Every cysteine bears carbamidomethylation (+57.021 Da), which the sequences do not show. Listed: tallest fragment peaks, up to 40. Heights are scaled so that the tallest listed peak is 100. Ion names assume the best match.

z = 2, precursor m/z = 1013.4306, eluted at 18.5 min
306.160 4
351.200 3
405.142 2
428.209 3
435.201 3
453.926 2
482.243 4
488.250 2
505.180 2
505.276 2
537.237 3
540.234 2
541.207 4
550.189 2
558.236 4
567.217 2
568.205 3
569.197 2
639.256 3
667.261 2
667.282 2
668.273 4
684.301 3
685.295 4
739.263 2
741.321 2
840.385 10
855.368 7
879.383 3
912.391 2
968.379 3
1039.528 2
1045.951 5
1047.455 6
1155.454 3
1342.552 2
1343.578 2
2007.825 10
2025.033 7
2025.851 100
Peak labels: 351.20 (y3), 405.14 (b4-NH3), 482.24 (y4), 567.22 (b5-H2O), 568.21 (b5-NH3), 667.28 (b6-NH3), 684.30 (b6), 741.32 (b7), 840.39 (b8), 855.37 (y7), 879.38 (y16-H2O++), 1342.55 (y12), 2025.85 (p)
Match: SYGNYVGVDESPEM[+15.9949]MFGK - fairly high; or SYGNYVGVDESPEMM[+15.9949]FGK - very low
The doubt is over which residue is modified.
PTMs: oxidation on M14 | Precursor error: -1.4 ppm | Share of listed intensity explained: 61% | Backbone bonds with an ion: 6 of 17 | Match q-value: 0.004 | Protein match: Tyrosine--tRNA ligase (Amuc_0140, B2ULU0) | Residues: 229-246 | Species: Akkermansia muciniphila | Measured neutral mass: 2024.847 Da | Residues the ladder does not order: S1-V6, D9-S11, P12-M14, F16-K18

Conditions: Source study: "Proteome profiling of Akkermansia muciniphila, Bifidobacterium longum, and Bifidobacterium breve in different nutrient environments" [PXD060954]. The sample comes from Akkermansia muciniphila ATCC BAA-835. Sample details: strain: ATCC BAA-835; treatment: monoculture; medium: BHI base medium; material: cell pellet; time: 24 h. The proteins had been digested by trypsin. The spectra were recorded on timsTOF Pro.